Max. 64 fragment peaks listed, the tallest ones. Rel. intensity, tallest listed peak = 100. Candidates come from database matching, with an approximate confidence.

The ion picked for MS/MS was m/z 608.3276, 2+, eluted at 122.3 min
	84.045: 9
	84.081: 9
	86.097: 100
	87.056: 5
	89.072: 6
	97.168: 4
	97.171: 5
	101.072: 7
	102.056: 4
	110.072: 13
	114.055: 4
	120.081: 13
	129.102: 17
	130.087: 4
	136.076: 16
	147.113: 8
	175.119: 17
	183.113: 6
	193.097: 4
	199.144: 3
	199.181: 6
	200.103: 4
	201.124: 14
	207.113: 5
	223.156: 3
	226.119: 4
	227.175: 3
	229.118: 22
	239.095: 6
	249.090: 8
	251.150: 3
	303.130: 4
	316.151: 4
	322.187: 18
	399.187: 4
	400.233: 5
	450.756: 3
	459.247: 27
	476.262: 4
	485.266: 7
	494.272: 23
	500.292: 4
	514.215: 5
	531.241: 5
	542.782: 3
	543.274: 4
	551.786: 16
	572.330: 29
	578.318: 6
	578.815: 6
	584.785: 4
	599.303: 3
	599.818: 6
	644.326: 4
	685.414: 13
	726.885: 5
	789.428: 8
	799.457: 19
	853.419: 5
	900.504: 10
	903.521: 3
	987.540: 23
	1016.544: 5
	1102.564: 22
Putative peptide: IDSTNLLHFR
Match confidence: near certain
Modified residues: none
Chemical formula: C54H86N16O16
Precursor error: -0.1 ppm
Share of listed intensity explained: 71%
Bond coverage: 9 of 9
Residues whose order the peaks leave open: none
Peak labels: 175.119 y1 | 322.187 y2 | 459.247 y3 | 572.330 y4 | 685.414 y5 | 799.457 y6 | 400.233 y6^2 | 900.504 y7 | 450.756 y7^2 | 987.540 y8 | 494.272 y8^2 | 1102.564 y9 | 551.786 y9^2 | 229.118 b2 | 316.151 b3 | 531.241 b5 | 644.326 b6 | 485.266 y8-18^2 | 542.782 y9-18^2 | 543.274 y9-17^2 | 399.187 b4-18 | 514.215 b5-17 | 201.124 a2 | 599.818 parent-17^2 | 199.181 int. LL-28 | 223.156 int. LH-28 | 227.175 int. LL | 251.150 int. LH | 303.130 int. STN | 86.097 immonium L/I | 87.056 immonium N | 110.072 immonium H | 120.081 immonium F

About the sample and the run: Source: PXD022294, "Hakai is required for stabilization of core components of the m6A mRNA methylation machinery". Sample organism: Drosophila melanogaster. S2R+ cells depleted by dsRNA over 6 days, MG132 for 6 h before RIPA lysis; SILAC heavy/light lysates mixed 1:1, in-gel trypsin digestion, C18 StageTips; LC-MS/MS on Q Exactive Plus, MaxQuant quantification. Sample details: strain: S2R+; material: cells; genotype: control knockdown (lacZ dsRNA). Proteolytic enzyme: trypsin. Peptides were fragmented with HCD and the spectra were recorded on Q Exactive Plus.